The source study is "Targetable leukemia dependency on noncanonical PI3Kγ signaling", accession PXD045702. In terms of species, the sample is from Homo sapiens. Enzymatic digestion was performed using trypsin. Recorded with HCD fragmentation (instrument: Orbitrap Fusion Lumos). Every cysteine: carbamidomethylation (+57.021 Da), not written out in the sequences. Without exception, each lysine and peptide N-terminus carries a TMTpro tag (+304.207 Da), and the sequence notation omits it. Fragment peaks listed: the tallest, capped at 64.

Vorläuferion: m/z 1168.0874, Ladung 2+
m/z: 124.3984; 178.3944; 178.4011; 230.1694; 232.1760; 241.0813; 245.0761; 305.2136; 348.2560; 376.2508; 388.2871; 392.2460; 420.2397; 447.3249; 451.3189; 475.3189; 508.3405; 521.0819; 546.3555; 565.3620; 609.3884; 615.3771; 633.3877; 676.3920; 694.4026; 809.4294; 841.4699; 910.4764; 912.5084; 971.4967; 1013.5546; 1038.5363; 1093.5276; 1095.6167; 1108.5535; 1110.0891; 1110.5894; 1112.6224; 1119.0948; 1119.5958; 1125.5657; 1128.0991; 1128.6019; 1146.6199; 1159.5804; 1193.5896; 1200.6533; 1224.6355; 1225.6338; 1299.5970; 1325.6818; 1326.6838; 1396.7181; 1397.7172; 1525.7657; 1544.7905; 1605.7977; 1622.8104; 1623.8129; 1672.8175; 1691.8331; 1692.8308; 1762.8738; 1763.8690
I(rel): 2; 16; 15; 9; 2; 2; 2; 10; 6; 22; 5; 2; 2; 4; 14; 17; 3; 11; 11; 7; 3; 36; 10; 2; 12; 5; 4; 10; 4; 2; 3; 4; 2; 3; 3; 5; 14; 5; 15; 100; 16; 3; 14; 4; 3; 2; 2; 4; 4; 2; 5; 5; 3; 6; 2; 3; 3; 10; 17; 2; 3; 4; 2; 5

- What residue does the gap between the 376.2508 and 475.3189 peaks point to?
  A residue mass of 99.0684, that of valine (V), matches the observed gap of 99.0681.

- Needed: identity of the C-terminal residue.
  Lysine, i.e. K.

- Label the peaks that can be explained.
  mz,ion
245.0761,int DE
305.2136,whole tag
348.2560,a1
376.2508,b1
447.3249,a2
451.3189,y1
475.3189,b2
546.3555,b3
565.3620,y2
615.3771,b4-98
676.3920,y3-18
694.4026,y3
809.4294,y4
841.4699,b6-98
910.4764,y5
912.5084,b7-98
1013.5546,b8-98
1038.5363,y6
1093.5276,b8-18
1112.6224,b9-98
1119.0948,precursor-98^2
1125.5657,y7
1159.5804,precursor-17^2
1224.6355,y8
1225.6338,y8 isotope
1325.6818,y9
1326.6838,y9 isotope
1396.7181,y10
1525.7657,y11
1605.7977,y12-17
1622.8104,y12
1623.8129,y12 isotope
1672.8175,b14-98
1691.8331,y13-98
1692.8308,y13-98 isotope
1762.8738,y14-98
1763.8690,y14-98 isotope

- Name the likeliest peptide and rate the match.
  AVAS(+79.97)PEATVSQTDENK [high]

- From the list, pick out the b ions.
  b1, b2 and b3.

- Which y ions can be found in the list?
  y1, y2, y3, y4, y5, y6, y7, y8, y9, y10, y11 and y12.

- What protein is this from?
  WASH complex subunit 2A (WASHC2A, Q641Q2), residues 495 to 510; it is shared, with other genes numbering 1.

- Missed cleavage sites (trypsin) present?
  No missed cleavages.